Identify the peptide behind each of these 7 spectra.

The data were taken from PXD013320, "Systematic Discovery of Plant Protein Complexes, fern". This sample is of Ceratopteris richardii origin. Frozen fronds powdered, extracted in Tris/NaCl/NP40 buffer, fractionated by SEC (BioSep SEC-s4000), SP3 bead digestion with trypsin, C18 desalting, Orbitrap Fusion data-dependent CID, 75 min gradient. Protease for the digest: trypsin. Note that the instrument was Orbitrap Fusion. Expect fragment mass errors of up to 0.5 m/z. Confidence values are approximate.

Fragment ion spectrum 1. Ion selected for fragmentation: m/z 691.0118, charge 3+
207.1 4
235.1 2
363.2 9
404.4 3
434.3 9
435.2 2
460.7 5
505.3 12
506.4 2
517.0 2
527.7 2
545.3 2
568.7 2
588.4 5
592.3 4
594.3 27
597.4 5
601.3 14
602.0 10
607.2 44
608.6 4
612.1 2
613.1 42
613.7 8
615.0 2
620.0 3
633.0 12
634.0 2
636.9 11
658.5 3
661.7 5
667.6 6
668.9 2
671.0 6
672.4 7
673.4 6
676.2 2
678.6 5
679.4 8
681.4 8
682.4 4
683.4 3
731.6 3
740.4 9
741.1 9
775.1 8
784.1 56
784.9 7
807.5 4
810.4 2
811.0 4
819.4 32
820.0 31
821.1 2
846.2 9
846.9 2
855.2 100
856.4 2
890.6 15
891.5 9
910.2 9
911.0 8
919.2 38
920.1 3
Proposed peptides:
  AYQAASNTAGTDLPSTHPIR (0.99)
Chemical formula: C88H139N27O31
Interpreted peaks:
207.1 4 none
235.1 2 b2
363.2 9 b3
404.4 3 none
434.3 9 b4
435.2 2 b4 isotope
460.7 5 none
505.3 12 b5
506.4 2 b5 isotope
517.0 2 none
527.7 2 none
545.3 2 none
568.7 2 none
588.4 5 none
592.3 4 b6
594.3 27 none
597.4 5 y11++
601.3 14 none
602.0 10 none
607.2 44 none
608.6 4 none
612.1 2 none
613.1 42 y18+++
613.7 8 none
615.0 2 none
620.0 3 none
633.0 12 y12++ or b13++
634.0 2 none
636.9 11 none
658.5 3 none
661.7 5 none
667.6 6 none
668.9 2 none
671.0 6 none
672.4 7 none
673.4 6 none
676.2 2 none
678.6 5 none
679.4 8 none
681.4 8 b14++
682.4 4 none
683.4 3 none
731.6 3 none
740.4 9 y14++
741.1 9 none
775.1 8 none
784.1 56 y15++
784.9 7 none
807.5 4 none
810.4 2 none
811.0 4 none
819.4 32 y16++
820.0 31 none
821.1 2 none
846.2 9 y17-H2O++
846.9 2 none
855.2 100 y17++
856.4 2 none
890.6 15 none
891.5 9 none
910.2 9 y18-H2O++
911.0 8 none
919.2 38 y18++
920.1 3 none

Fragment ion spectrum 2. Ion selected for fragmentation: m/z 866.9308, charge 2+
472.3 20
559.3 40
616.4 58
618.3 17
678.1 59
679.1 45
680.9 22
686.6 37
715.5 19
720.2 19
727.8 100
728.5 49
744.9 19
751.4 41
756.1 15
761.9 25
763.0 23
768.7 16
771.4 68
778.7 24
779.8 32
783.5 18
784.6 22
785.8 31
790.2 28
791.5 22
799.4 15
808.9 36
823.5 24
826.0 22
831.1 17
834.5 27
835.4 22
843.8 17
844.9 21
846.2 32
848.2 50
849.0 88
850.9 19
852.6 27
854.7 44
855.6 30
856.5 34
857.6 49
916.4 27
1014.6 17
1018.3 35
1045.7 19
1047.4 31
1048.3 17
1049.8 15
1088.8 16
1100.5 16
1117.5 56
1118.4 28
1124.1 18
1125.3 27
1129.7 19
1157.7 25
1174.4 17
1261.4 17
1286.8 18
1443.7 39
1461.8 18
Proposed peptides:
  DYPVEDWLVGSSLPR (0.99)
Chemical formula: C79H117N19O25
Interpreted peaks:
472.3 20 y4
559.3 40 y5
616.4 58 y6
618.3 17 none
678.1 59 none
679.1 45 none
680.9 22 none
686.6 37 none
715.5 19 y7
720.2 19 none
727.8 100 y13++
728.5 49 none
744.9 19 none
751.4 41 none
756.1 15 none
761.9 25 none
763.0 23 none
768.7 16 none
771.4 68 none
778.7 24 none
779.8 32 none
783.5 18 none
784.6 22 none
785.8 31 none
790.2 28 none
791.5 22 none
799.4 15 none
808.9 36 none
823.5 24 none
826.0 22 none
831.1 17 none
834.5 27 none
835.4 22 none
843.8 17 none
844.9 21 none
846.2 32 none
848.2 50 none
849.0 88 none
850.9 19 none
852.6 27 none
854.7 44 none
855.6 30 none
856.5 34 none
857.6 49 precursor-H2O++
916.4 27 none
1014.6 17 y9
1018.3 35 b8
1045.7 19 none
1047.4 31 none
1048.3 17 none
1049.8 15 none
1088.8 16 none
1100.5 16 none
1117.5 56 b9
1118.4 28 b9 isotope
1124.1 18 none
1125.3 27 none
1129.7 19 y10
1157.7 25 none
1174.4 17 b10
1261.4 17 b11
1286.8 18 none
1443.7 39 b13-H2O
1461.8 18 b13

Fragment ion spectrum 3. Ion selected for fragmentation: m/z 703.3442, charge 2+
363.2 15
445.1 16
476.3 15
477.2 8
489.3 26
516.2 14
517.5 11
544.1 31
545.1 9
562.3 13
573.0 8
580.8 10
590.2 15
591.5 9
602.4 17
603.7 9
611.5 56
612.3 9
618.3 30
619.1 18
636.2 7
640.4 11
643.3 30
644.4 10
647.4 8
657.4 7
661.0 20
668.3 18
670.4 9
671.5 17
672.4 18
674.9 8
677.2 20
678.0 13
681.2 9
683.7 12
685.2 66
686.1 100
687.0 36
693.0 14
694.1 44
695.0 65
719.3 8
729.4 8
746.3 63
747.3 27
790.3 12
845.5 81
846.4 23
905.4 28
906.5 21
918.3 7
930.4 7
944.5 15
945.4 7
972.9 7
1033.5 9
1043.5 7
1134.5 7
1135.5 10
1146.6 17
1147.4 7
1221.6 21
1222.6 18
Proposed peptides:
  AISTQDAENLSEK (0.99)
Chemical formula: C57H96N16O25
Interpreted peaks:
363.2 15 y3
445.1 16 none
476.3 15 y4
477.2 8 none
489.3 26 none
516.2 14 none
517.5 11 y9++
544.1 31 none
545.1 9 none
562.3 13 none
573.0 8 none
580.8 10 none
590.2 15 y5
591.5 9 none
602.4 17 none
603.7 9 none
611.5 56 y11++
612.3 9 none
618.3 30 none
619.1 18 none
636.2 7 none
640.4 11 none
643.3 30 none
644.4 10 none
647.4 8 none
657.4 7 none
661.0 20 none
668.3 18 none
670.4 9 b7-NH3
671.5 17 none
672.4 18 none
674.9 8 none
677.2 20 none
678.0 13 none
681.2 9 none
683.7 12 none
685.2 66 none
686.1 100 none
687.0 36 none
693.0 14 none
694.1 44 precursor-H2O++
695.0 65 none
719.3 8 y6
729.4 8 none
746.3 63 none
747.3 27 none
790.3 12 y7
845.5 81 none
846.4 23 none
905.4 28 y8
906.5 21 none
918.3 7 none
930.4 7 b9
944.5 15 none
945.4 7 none
972.9 7 none
1033.5 9 y9
1043.5 7 b10
1134.5 7 y10
1135.5 10 none
1146.6 17 none
1147.4 7 none
1221.6 21 y11
1222.6 18 y11 isotope

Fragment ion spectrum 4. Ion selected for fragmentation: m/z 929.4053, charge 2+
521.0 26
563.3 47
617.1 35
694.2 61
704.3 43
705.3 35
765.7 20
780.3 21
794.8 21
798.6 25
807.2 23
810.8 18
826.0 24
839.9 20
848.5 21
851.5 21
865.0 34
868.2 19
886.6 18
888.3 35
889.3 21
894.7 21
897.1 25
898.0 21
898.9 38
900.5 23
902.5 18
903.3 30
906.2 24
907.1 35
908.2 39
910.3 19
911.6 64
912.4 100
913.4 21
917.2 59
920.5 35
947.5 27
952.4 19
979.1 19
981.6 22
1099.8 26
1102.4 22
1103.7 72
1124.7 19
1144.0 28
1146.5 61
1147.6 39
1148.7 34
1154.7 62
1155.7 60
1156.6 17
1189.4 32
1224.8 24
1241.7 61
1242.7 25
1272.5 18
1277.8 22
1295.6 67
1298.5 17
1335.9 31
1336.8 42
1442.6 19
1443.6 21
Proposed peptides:
  (pyro)-QFDNESPYSIMFGPDK (0.90)
Chemical formula: C84H116N18O28S
Interpreted peaks:
521.0 26 none
563.3 47 y5
617.1 35 none
694.2 61 none
704.3 43 b6
705.3 35 none
765.7 20 none
780.3 21 none
794.8 21 none
798.6 25 none
807.2 23 none
810.8 18 none
826.0 24 none
839.9 20 none
848.5 21 none
851.5 21 none
865.0 34 none
868.2 19 none
886.6 18 none
888.3 35 none
889.3 21 none
894.7 21 none
897.1 25 none
898.0 21 none
898.9 38 none
900.5 23 none
902.5 18 none
903.3 30 none
906.2 24 none
907.1 35 none
908.2 39 none
910.3 19 none
911.6 64 none
912.4 100 none
913.4 21 none
917.2 59 none
920.5 35 precursor-H2O++
947.5 27 none
952.4 19 none
979.1 19 none
981.6 22 none
1099.8 26 none
1102.4 22 none
1103.7 72 none
1124.7 19 none
1144.0 28 none
1146.5 61 b10-H2O
1147.6 39 b10-H2O isotope
1148.7 34 none
1154.7 62 y10
1155.7 60 none
1156.6 17 none
1189.4 32 none
1224.8 24 none
1241.7 61 y11
1242.7 25 y11 isotope
1272.5 18 none
1277.8 22 none
1295.6 67 b11
1298.5 17 none
1335.9 31 none
1336.8 42 none
1442.6 19 b12
1443.6 21 b12 isotope

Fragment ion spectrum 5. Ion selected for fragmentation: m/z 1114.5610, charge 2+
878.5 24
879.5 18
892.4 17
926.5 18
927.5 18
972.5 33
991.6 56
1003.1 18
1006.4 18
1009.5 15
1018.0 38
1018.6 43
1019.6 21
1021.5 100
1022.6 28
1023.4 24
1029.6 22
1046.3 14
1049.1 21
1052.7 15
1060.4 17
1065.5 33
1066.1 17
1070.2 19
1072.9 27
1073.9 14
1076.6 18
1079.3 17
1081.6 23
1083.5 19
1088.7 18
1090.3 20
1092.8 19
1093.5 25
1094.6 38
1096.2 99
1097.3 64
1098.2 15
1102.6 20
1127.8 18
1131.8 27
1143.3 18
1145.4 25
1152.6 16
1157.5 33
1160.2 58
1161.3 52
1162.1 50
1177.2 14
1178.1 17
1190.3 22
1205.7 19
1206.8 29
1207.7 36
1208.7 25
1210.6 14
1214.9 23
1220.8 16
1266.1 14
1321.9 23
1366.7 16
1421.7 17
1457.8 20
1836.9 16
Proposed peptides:
  ALSLSGESYNITNADGEIVFK (0.90)
Chemical formula: C98H154N24O35
Interpreted peaks:
878.5 24 y8
879.5 18 none
892.4 17 none
926.5 18 none
927.5 18 none
972.5 33 none
991.6 56 none
1003.1 18 none
1006.4 18 none
1009.5 15 none
1018.0 38 none
1018.6 43 none
1019.6 21 none
1021.5 100 none
1022.6 28 none
1023.4 24 none
1029.6 22 none
1046.3 14 none
1049.1 21 none
1052.7 15 none
1060.4 17 none
1065.5 33 none
1066.1 17 none
1070.2 19 none
1072.9 27 none
1073.9 14 none
1076.6 18 y10-NH3
1079.3 17 y20++
1081.6 23 none
1083.5 19 none
1088.7 18 none
1090.3 20 none
1092.8 19 none
1093.5 25 y10
1094.6 38 none
1096.2 99 none
1097.3 64 none
1098.2 15 none
1102.6 20 none
1127.8 18 none
1131.8 27 none
1143.3 18 none
1145.4 25 none
1152.6 16 none
1157.5 33 none
1160.2 58 none
1161.3 52 none
1162.1 50 none
1177.2 14 none
1178.1 17 none
1190.3 22 none
1205.7 19 none
1206.8 29 y11
1207.7 36 none
1208.7 25 none
1210.6 14 none
1214.9 23 none
1220.8 16 none
1266.1 14 none
1321.9 23 none
1366.7 16 none
1421.7 17 b14
1457.8 20 none
1836.9 16 none

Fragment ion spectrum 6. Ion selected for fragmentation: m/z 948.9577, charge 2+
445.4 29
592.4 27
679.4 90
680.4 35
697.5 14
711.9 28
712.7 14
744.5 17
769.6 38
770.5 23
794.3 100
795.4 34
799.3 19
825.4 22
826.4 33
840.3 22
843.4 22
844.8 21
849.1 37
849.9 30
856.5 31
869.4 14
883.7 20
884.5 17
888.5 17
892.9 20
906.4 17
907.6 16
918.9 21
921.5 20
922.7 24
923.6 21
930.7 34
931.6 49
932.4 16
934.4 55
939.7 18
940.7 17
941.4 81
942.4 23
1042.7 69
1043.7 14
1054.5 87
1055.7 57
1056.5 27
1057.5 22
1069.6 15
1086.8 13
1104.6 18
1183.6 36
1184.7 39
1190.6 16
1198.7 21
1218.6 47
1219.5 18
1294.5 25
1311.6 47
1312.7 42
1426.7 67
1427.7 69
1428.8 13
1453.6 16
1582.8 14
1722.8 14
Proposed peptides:
  LSNGVDQELFDSFGGGVR (0.99)
Chemical formula: C82H125N23O29
Interpreted peaks:
445.4 29 y5
592.4 27 y6
679.4 90 y7
680.4 35 y7 isotope
697.5 14 none
711.9 28 none
712.7 14 none
744.5 17 none
769.6 38 none
770.5 23 none
794.3 100 y8
795.4 34 y8 isotope
799.3 19 none
825.4 22 b8-H2O
826.4 33 b8-NH3
840.3 22 none
843.4 22 b8
844.8 21 none
849.1 37 y16++
849.9 30 none
856.5 31 none
869.4 14 none
883.7 20 none
884.5 17 none
888.5 17 none
892.9 20 none
906.4 17 none
907.6 16 none
918.9 21 none
921.5 20 none
922.7 24 none
923.6 21 none
930.7 34 none
931.6 49 none
932.4 16 none
934.4 55 none
939.7 18 none
940.7 17 none
941.4 81 y9
942.4 23 y9 isotope
1042.7 69 none
1043.7 14 none
1054.5 87 y10
1055.7 57 y10 isotope
1056.5 27 none
1057.5 22 none
1069.6 15 none
1086.8 13 none
1104.6 18 none
1183.6 36 y11
1184.7 39 none
1190.6 16 none
1198.7 21 none
1218.6 47 b11
1219.5 18 b11 isotope
1294.5 25 none
1311.6 47 y12
1312.7 42 y12 isotope
1426.7 67 y13
1427.7 69 y13 isotope
1428.8 13 none
1453.6 16 none
1582.8 14 y15
1722.8 14 b17

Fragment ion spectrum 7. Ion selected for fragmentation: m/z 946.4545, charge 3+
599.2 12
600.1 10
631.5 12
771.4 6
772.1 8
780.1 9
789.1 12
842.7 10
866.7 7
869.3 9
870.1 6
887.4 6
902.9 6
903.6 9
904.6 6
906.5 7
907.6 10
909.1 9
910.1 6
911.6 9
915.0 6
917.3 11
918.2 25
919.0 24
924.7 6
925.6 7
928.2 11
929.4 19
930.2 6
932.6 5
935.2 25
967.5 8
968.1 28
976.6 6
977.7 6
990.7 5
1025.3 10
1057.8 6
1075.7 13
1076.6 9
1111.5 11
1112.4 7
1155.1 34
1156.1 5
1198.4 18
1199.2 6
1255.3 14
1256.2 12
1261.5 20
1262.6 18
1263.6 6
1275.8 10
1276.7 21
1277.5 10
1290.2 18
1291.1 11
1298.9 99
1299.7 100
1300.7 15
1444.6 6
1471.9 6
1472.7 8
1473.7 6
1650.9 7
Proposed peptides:
  IQSNSSATDVPHEPIPEEPIFDGTEK (0.90)
Chemical formula: C123H189N31O46
Interpreted peaks:
599.2 12 b6-H2O
600.1 10 none
631.5 12 y11++
771.4 6 b8-H2O
772.1 8 none
780.1 9 b15-H2O++
789.1 12 b15++
842.7 10 none
866.7 7 none
869.3 9 y15++
870.1 6 none
887.4 6 b9-NH3
902.9 6 none
903.6 9 none
904.6 6 none
906.5 7 y8
907.6 10 none
909.1 9 y16-H2O++ or y25+++
910.1 6 none
911.6 9 none
915.0 6 none
917.3 11 none
918.2 25 y16++
919.0 24 none
924.7 6 none
925.6 7 none
928.2 11 none
929.4 19 none
930.2 6 none
932.6 5 none
935.2 25 none
967.5 8 y17++
968.1 28 none
976.6 6 none
977.7 6 none
990.7 5 none
1025.3 10 y18++
1057.8 6 none
1075.7 13 y19++
1076.6 9 none
1111.5 11 y20++
1112.4 7 none
1155.1 34 none
1156.1 5 none
1198.4 18 y22++
1199.2 6 none
1255.3 14 y23++
1256.2 12 none
1261.5 20 y11
1262.6 18 y11 isotope
1263.6 6 none
1275.8 10 none
1276.7 21 none
1277.5 10 none
1290.2 18 none
1291.1 11 none
1298.9 99 y24++
1299.7 100 none
1300.7 15 none
1444.6 6 none
1471.9 6 y13
1472.7 8 none
1473.7 6 none
1650.9 7 none